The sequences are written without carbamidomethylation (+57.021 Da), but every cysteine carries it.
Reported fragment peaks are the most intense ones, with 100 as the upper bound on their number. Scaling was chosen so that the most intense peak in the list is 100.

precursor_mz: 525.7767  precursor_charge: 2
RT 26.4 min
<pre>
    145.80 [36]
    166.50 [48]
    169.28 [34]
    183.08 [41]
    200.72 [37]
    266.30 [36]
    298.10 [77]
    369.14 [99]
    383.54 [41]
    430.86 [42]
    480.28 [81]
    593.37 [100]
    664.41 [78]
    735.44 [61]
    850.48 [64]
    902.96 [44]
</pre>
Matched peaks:
y4	480.28
y5	593.37
y6	664.41
y7	735.44
y8	850.48
b2-H2O	183.08
b3-H2O	298.10
b4-H2O	369.14
Candidates, best first:
- EADAALYVAK	very strong
Mods: none | Chemical formula: C47H75N11O16 | Monoisotopic mass: 1049.5393 Da | Precursor mass error: -0.5 ppm | Matched intensity: 65% | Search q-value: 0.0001 | Source protein: Cyclic di-GMP phosphodiesterase Gmr (gmr1, A0A0D8FXX2) | Position in protein: 602-611 | Protein's organism: Ferrimicrobium acidiphilum | Measured neutral mass: 1049.539 Da | Order not shown by the fragments: E1-A2, Y7-K10

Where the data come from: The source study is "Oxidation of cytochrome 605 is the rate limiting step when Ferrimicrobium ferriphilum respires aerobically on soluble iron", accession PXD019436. Sample species: Ferrimicrobium acidiphilum DSM 19497. Recorded for this sample: strain: DSM 19497; material: cells. Digested with trypsin. The peptide ions were fragmented by HCD; the mass spectrometer was Orbitrap Fusion.